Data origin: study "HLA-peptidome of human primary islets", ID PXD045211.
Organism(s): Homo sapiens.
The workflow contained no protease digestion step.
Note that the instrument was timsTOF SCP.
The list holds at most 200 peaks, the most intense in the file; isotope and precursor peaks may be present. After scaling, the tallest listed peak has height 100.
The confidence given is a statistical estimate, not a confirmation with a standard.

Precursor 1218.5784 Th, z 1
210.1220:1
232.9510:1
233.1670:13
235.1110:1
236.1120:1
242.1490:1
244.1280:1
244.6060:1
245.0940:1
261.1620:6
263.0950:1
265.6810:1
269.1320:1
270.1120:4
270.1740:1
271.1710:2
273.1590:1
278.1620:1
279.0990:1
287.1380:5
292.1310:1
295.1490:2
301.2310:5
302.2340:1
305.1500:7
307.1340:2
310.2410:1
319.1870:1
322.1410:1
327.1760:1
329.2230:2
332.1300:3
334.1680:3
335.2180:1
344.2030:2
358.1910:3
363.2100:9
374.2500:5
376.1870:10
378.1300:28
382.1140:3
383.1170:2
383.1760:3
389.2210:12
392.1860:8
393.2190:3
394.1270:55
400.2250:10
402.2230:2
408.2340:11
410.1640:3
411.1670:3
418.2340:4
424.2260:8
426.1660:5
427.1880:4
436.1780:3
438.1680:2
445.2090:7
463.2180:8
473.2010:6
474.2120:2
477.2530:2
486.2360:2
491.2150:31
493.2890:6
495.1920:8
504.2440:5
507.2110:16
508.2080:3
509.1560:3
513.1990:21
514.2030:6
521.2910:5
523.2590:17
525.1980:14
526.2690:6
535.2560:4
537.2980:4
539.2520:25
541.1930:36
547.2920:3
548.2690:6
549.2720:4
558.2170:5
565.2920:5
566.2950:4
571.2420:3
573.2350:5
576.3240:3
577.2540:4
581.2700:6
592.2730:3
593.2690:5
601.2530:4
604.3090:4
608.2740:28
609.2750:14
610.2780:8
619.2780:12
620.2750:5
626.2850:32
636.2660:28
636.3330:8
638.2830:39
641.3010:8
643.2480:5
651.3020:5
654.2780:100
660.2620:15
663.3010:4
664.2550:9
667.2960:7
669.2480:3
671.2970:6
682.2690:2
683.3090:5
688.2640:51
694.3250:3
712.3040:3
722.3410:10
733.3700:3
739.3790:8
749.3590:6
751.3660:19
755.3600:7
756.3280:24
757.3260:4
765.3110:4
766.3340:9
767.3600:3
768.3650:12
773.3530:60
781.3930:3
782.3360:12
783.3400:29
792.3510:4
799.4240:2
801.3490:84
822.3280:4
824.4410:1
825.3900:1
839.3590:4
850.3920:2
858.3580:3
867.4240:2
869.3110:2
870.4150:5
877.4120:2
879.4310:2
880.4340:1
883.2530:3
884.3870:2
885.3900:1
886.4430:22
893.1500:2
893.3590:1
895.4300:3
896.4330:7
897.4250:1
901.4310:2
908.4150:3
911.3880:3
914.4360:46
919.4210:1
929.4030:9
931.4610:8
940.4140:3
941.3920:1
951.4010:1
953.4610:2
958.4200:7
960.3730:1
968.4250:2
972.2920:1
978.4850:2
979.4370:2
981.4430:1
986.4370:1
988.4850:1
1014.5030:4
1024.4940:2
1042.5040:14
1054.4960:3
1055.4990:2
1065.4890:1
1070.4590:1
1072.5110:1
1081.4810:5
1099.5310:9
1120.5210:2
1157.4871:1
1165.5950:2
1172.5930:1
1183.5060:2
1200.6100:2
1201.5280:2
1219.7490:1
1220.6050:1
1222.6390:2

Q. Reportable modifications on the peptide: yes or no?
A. No, none.

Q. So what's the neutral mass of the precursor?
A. In daltons, 1217.571, from (m/z − 1.00728) × 1.

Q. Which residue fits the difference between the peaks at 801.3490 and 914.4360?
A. A difference of 113.0870 is observed; it matches leucine or isoleucine (L/I), residue mass 113.0841.

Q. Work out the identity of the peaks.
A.
y3	305.1500
y4	418.2340
y5	565.2920
y8	958.4200
b2	261.1620
b3	424.2260
b4	539.2520
b5	654.2780
b6	801.3490
b7	914.4360
b8	1042.5040
b9	1099.5310
y3-H2O	287.1380
y4-H2O	400.2250
y5-H2O	547.2920
y5-NH3	548.2690
y6-NH3	663.3010
y8-H2O	940.4140
y8-NH3	941.3920
y9-NH3	1054.4960
b5-H2O	636.2660
b6-H2O	783.3400
b7-H2O	896.4330
b8-H2O	1024.4940
a2	233.1670
a5	626.2850
a6	773.3530
a7	886.4430
a8	1014.5030
precursor-NH3	1201.5280
int. DFL	376.1870
int. DDF	378.1300
int. FLQ	389.2210
int. IYD	392.1860
int. YDD	394.1270
int. DDFL	491.2150
int. DFLQ	504.2440
int. IYDD	507.2110
int. YDDF	541.1930
int. IYDD isotope	508.2080
y5-NH3 isotope	549.2720
y5 isotope	566.2950
b7-H2O isotope	897.4250
y9-NH3 isotope	1055.4990

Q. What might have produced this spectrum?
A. FIYDDFLQGT [99%]